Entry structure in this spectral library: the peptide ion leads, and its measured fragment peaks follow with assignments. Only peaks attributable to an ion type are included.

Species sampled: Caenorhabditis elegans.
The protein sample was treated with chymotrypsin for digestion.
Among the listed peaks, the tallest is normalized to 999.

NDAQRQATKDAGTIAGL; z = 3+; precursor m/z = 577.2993
159.077  63 (int GT)
171.113  96 (y2-H2O)
185.129  62 (int IA)
187.072  94 (int DA)
187.144  62 (int TI-CO)
189.124  999 (y2)
202.083  85 (a2)
212.103  64 (int AGT-H2O)
215.139  87 (int TI)
230.077  283 (b2)
230.114  55 (int AGT)
260.161  180 (y3)
301.115  158 (b3)
345.141  124 (int DAGT)
585.275  161 (b5)
713.338  173 (b6)
756.376  138 (a7)
767.344  63 (b7-NH3)
784.371  436 (b7)
857.423  106 (a8)
867.408  180 (b8-H2O)
885.419  646 (b8)
1013.513  159 (b9)
1111.524  64 (b10-NH3)
1128.544  483 (b10)
1199.579  294 (b11)
1256.599  184 (b12)
1329.658  77 (a13)
1339.639  470 (b13-H2O)
1357.647  139 (b13)
1442.737  285 (a14)
1452.723  129 (b14-H2O)
1470.735  72 (b14)
Estimated probability: 99%

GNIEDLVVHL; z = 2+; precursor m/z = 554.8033
110.071  142 (imm. H)
144.077  24 (a2)
155.045  130 (b2-NH3)
172.072  600 (b2)
185.165  21 (int LV-CO)
200.139  31 (int NI-CO)
209.139  36 (int VH-CO)
213.160  28 (int LV)
215.139  87 (int IE-CO)
228.134  29 (int NI)
237.135  153 (int VH)
243.134  80 (int IE)
245.077  39 (int ED)
251.150  106 (y2-H2O)
257.161  66 (a3)
268.130  65 (b3-NH3)
269.161  999 (y2)
285.156  59 (b3)
328.187  115 (int DLV)
336.203  52 (int VVH)
340.151  22 (int IED-H2O)
350.219  39 (y3-H2O)
358.161  158 (int IED)
368.229  332 (y3)
397.173  35 (b4-NH3)
427.257  23 (int DLVV)
457.230  112 (int EDLV)
467.299  143 (y4)
471.245  31 (int IEDL)
580.382  127 (y5)
695.409  225 (y6)
806.442  95 (y7-H2O)
824.453  234 (y7)
937.536  56 (y8)
Estimated probability: 99%

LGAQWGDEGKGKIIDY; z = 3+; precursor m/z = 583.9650
143.118  215 (a2)
159.092  626 (imm. W)
171.113  999 (b2)
182.081  412 (y1)
186.124  199 (int GK)
199.181  121 (int II-CO)
200.103  385 (int AQ)
227.176  106 (int II)
229.119  261 (int ID)
242.150  264 (b3)
257.125  630 (int GAQ)
279.098  141 (y2-H2O)
297.109  692 (y2)
370.209  125 (b4)
371.242  113 (int GKGK)
443.205  143 (int GAQW)
708.395  318 (y6)
745.870  185 (y13-H2O²⁺)
836.490  108 (y7)
893.512  339 (y8)
1004.545  147 (y9-H2O)
1022.556  145 (y9)
1137.581  204 (y10)
1176.590  107 (y11-H2O)
1194.607  940 (y11)
1227.614  218 (b12)
1340.701  115 (b13)
1363.662  134 (y12-NH3)
1380.683  723 (y12)
1491.723  408 (y13-NH3)
1636.802  254 (y15)
Estimated probability: 99%